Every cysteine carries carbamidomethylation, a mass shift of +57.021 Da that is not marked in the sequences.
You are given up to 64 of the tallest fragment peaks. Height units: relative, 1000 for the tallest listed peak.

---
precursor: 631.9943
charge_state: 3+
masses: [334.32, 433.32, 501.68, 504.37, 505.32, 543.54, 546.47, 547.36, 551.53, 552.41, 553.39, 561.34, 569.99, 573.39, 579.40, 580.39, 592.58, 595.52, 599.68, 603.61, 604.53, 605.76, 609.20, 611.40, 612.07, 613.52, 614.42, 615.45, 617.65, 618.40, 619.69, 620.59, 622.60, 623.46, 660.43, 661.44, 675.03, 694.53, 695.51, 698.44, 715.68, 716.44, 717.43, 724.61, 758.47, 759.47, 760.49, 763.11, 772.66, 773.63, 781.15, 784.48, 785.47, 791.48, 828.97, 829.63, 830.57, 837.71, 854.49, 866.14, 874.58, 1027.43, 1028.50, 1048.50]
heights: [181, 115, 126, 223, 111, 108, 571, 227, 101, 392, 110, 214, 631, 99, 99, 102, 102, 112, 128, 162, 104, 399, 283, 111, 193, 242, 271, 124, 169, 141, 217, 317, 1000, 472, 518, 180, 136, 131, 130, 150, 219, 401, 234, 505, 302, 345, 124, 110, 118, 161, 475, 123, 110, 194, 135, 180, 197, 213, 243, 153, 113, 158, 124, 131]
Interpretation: YGLLGSHEYTINGAVTAK - secure, 99%
Modifications: none | Monoisotopic mass: 1892.9632 Da | Backbone bonds with an ion: 7 of 17 | Order not fixed by the main ion series: Y1-G2, S6-T10, G13-K18
Marked peaks: {"y6": 546.47, "y7": 660.43, "y8": 773.63, "y14++": 724.61, "y15++": 781.15, "y16++": 837.71, "b3": 334.32, "b5": 504.37, "b10++": 561.34, "b12++": 675.03, "b6-H2O": 573.39, "b10-H2O++": 552.41, "y9 or b17++": 874.58, "y6 isotope": 547.36, "y7 isotope": 661.44}

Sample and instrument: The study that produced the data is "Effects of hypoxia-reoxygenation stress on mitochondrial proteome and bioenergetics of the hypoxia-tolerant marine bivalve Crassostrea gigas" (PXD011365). The biological material was derived from Magallana gigas. Sample details: material: gill mitochondria; extract: phosphoprotein-enriched mitochondrial proteins. Digestion: trypsin. Fragment masses are of low resolution, good to about 0.5 m/z.